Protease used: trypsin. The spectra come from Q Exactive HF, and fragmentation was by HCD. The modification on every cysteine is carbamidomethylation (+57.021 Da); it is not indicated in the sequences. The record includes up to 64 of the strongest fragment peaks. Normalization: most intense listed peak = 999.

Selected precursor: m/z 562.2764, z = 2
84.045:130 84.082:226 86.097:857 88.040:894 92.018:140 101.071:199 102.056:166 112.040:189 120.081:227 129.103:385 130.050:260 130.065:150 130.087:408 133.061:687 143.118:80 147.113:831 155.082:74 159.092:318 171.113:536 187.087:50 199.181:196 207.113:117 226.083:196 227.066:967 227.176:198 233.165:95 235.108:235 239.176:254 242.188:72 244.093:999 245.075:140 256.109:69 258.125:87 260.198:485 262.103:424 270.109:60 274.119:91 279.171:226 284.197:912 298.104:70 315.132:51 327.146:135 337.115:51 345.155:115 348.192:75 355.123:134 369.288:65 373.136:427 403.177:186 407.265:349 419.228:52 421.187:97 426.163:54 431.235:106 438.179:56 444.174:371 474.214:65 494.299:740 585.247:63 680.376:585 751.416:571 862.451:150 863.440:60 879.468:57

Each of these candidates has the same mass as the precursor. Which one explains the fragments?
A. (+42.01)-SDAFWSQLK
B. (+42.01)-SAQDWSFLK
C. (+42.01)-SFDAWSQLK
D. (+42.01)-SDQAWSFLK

Candidate D: (+42.01)-SDQAWSFLK. Series b and y, matched ions: 5 for A, 7 for B, 3 for C and 11 for D.

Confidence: 99%
Annotated peaks:
  84.045 immonium Q-NH3
  84.082 immonium K-NH3
  86.097 immonium L/I
  88.040 immonium D
  101.071 immonium Q
  102.056 a1
  120.081 immonium F
  129.103 y1-H2O
  130.050 b1
  130.087 y1-NH3
  147.113 y1
  159.092 immonium W
  207.113 int(SF-CO)
  227.066 b2-H2O
  235.108 int(SF)
  242.188 y2-H2O
  244.093 int(DQ)
  245.075 b2
  256.109 int(WS-H2O)
  258.125 int(AW)
  260.198 y2
  274.119 int(WS)
  315.132 int(DQA)
  327.146 int(AWS-H2O)
  345.155 int(AWS)
  348.192 int(SFL)
  355.123 b3-H2O
  373.136 b3
  403.177 int(WSF-H2O)
  407.265 y3
  421.187 int(WSF)
  426.163 b4-H2O
  431.235 y7-H2O^2
  444.174 b4
  494.299 y4
  680.376 y5
  751.416 y6
  862.451 y7-NH3
  879.468 y7